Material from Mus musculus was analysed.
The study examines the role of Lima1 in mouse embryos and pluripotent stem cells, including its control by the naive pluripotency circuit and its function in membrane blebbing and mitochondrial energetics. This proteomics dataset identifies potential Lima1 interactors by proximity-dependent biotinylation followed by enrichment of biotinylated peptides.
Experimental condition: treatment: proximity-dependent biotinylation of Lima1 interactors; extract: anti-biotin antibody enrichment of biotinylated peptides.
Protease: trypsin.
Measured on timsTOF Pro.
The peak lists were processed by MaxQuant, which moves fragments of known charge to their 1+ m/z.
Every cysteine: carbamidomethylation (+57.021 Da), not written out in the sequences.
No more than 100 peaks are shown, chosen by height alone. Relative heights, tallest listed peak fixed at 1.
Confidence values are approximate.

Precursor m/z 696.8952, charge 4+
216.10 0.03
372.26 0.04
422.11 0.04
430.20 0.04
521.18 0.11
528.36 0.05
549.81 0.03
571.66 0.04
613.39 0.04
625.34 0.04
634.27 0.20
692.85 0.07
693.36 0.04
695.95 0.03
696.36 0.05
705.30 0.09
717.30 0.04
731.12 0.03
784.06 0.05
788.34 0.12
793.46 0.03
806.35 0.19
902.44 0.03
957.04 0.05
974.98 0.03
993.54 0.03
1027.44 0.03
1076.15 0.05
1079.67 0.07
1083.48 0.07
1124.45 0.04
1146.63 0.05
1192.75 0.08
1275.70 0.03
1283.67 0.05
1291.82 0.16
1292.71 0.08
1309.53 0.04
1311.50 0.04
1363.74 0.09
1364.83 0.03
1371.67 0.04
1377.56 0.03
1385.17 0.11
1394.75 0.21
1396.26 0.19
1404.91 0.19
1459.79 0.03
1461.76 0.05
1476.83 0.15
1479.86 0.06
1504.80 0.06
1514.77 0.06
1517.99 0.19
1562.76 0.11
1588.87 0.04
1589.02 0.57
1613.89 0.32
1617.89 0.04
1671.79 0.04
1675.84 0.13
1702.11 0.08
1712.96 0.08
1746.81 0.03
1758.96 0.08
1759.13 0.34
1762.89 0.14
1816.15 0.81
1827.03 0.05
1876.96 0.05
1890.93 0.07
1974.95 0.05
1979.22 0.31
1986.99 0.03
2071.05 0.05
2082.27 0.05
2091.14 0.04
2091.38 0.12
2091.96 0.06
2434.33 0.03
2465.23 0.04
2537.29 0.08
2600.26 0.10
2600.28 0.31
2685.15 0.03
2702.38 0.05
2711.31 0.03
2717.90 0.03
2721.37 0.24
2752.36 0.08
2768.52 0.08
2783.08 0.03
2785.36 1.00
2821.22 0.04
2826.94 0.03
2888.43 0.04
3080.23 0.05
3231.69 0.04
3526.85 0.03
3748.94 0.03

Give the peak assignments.
y3 (372.26), y4 (528.36), y8 (1079.67), y9 (1192.75), y10 (1291.82), y11 (1404.91), y12 (1517.99), y13 (1589.02), y14 (1702.11), y15 (1759.13), y16 (1816.15), y17 (1979.22), y19^2 (1076.15), b3 (422.11), b4 (521.18), b5 (634.27), b6 (705.30), b7 (806.35), b7-18 (788.34)

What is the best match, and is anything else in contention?
M[Oxidation]NCVLATYGGIALLVLYFKLRPKK
Est. probability: 0.99

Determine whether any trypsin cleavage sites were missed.
2; cleavage was missed after K19 and K23.